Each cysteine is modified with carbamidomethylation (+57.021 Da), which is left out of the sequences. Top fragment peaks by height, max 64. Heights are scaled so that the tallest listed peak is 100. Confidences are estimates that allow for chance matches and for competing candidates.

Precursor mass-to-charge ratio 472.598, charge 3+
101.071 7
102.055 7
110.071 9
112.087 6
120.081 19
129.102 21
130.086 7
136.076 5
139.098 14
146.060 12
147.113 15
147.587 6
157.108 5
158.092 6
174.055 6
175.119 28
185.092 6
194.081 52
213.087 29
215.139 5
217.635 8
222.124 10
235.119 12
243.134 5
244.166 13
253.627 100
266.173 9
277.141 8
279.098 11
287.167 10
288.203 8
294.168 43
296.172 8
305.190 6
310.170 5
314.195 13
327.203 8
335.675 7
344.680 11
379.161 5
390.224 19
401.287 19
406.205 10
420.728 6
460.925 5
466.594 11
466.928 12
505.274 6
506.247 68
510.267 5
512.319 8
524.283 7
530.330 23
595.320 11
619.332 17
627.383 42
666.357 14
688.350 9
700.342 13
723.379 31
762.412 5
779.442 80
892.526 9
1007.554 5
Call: RHPDLS(-h2o)TPELLR - 0.80 or RHPDLST(-h2o)PELLR - 0.10
The peaks do not settle the modification site.
Source protein: Afamin (Afm, O89020)
Position in protein: 361-372
Ion assignments (top candidate): 175.119 -> y1 +R, 288.203 -> y2 +L, 401.287 -> y3 +L, 530.330 -> y4 +E, 627.383 -> y5 +P, 314.195 -> y5++, 294.168 -> b2 +RH, 147.587 -> b2++, 506.247 -> b4 +PD, 253.627 -> b4++, 619.332 -> b5 +L, 310.170 -> b5++, 688.350 -> b6 +S(-h2o), 344.680 -> b6++, 157.108 -> y1-H2O, 158.092 -> y1-NH3, 512.319 -> y4-H2O, 305.190 -> y5-H2O++, 779.442 -> y7-H2O, 390.224 -> y7-H2O++, 892.526 -> y8-H2O, 1007.554 -> y9-H2O, 277.141 -> b2-NH3, 335.675 -> b6-H2O++, 266.173 -> a2, 466.594 -> precursor-H2O+++, 185.092 -> int(PD-CO), 213.087 -> int(PD), 215.139 -> int(EL-CO), 235.119 -> int(HP), 243.134 -> int(EL), 102.055 -> immonium E, 110.071 -> immonium H, 112.087 -> immonium R-NH3, 466.928 -> precursor-H2O+++ iso1

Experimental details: Biological source: Mus musculus. Sample details: material: blood plasma. Enzymatic digestion was performed using trypsin. Tandem mass spectra were obtained by HCD.